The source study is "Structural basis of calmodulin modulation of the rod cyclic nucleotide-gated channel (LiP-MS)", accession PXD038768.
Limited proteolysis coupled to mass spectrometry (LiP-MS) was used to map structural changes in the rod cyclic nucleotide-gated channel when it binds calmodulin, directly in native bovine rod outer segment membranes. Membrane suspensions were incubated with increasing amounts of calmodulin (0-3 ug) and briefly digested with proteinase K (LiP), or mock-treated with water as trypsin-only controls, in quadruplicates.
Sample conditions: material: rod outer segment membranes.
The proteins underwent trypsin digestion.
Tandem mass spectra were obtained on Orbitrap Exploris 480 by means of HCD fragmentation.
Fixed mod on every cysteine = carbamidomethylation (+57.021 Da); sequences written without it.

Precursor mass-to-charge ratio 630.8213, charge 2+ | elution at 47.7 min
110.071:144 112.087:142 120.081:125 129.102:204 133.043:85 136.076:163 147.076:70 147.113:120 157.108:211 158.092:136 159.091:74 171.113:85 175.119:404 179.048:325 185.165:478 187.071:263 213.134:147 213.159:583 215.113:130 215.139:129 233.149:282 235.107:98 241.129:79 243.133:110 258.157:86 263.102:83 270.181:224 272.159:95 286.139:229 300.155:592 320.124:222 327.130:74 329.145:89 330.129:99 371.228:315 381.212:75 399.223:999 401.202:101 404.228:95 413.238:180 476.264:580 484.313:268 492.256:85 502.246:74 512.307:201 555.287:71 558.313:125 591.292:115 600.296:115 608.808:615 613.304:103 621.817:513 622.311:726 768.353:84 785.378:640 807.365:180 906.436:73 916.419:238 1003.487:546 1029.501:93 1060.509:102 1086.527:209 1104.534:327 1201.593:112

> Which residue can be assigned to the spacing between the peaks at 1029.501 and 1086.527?
With a residue mass of 57.021, glycine (G) matches the gap of 57.026.

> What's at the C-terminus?
The residue is arginine (R).

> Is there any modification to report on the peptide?
None to report.

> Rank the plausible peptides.
* RTPVSEDMLGR (0.99)

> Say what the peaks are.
{"R-17 immonium": 112.09, "y1-18": 157.11, "y1-17": 158.09, "y1": 175.12, "y2-17": 215.11, "b2-17": 241.13, "b2": 258.16, "y4": 476.26, "y9^2": 502.25, "y5": 591.29, "parent-18^2": 621.82, "parent-17^2": 622.31, "b7-17": 768.35, "b7": 785.38, "y7": 807.37, "y8": 906.44, "b8": 916.42, "y9": 1003.49, "b9": 1029.50, "b10": 1086.53, "y10": 1104.53}

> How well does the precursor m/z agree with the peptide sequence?
The expected m/z is 630.8219, making the error -0.9 ppm.

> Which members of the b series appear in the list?
b2, b7, b8, b9 and b10.